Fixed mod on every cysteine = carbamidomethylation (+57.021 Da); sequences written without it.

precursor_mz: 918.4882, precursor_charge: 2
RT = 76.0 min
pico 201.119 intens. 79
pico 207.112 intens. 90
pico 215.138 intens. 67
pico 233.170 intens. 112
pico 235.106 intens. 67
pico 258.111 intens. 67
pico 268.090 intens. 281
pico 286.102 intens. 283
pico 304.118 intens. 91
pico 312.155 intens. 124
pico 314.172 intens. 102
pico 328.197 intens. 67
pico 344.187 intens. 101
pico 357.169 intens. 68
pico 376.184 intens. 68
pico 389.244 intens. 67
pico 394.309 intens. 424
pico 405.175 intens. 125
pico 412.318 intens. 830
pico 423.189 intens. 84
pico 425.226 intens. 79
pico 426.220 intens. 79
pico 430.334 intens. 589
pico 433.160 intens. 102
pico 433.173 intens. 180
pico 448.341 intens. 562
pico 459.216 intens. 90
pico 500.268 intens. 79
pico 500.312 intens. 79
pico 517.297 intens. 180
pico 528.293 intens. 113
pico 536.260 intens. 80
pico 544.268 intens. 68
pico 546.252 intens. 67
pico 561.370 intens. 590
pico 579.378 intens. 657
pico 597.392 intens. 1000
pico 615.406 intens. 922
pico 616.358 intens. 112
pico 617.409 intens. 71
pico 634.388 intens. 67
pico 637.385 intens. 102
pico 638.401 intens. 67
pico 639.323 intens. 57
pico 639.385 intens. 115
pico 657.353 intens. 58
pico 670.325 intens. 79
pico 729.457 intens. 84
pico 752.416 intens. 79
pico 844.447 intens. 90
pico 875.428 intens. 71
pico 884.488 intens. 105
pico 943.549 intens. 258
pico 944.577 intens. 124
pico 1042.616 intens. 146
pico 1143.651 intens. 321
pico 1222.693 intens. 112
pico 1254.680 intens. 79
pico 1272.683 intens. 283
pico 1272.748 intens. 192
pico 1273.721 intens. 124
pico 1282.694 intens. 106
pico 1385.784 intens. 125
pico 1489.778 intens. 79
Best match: DTSFLETVVDIVQELK (99%)
Monoisotopic mass: 1834.9564 Da
Precursor mass error: +3.0 ppm
Intensity explained: 21%
Backbone bonds with an ion: 10 of 15
Observed mass: 1834.962 Da
What each peak is:
286.102 → b3-H2O+
304.118 → b3+
314.172 → internal VVD
389.244 → y3+
433.173 → b4-H2O+
500.268 → y4-NH3+
517.297 → y4+
546.252 → b5-H2O+
616.358 → y5+
729.457 → y6+
875.428 → b8-H2O+
943.549 → y8+
1042.616 → y9+
1143.651 → y10+
1254.680 → y11-H2O+
1272.683 → y11+
1385.784 → y12+

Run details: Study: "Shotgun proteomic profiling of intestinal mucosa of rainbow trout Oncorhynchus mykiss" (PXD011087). Sampled organism(s): Oncorhynchus mykiss. Recorded for this sample: material: posterior intestinal mucosa; treatment: Yersinia ruckeri biotype 2 (A7959-11) bath exposure; time: 3 days post exposure; extract: FASP tryptic digest. Proteolytic enzyme: trypsin. Spectrometer: TripleTOF 5600.